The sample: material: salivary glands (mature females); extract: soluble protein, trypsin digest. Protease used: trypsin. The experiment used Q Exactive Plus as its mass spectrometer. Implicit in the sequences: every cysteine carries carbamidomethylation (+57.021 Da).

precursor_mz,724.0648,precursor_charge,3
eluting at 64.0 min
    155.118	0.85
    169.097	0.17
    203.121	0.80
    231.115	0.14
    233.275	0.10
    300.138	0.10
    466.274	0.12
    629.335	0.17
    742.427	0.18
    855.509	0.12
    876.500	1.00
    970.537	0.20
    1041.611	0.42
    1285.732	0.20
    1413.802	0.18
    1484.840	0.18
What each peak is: 169.10: internal PA; 203.12: a2; 231.12: b2; 300.14: b3-H2O; 466.27: y3; 629.34: y4; 742.43: y5; 855.51: y6; 876.50: y15(2+); 970.54: y17(2+); 1041.61: y8; 1285.73: y10; 1413.80: y11; 1484.84: y12
Best match: VMSTPAVAQMLSVLLYYKR, probability 0.99
Calculated monoisotopic mass: 2169.1690 Da | Error: +1.6 ppm | Matched intensity: 81% | Precursor neutral mass: 2169.173 Da | Residues whose order the peaks leave open: V1-M2, S3-T4, P5-V7, M10-L11, S12-V13, Y17-R19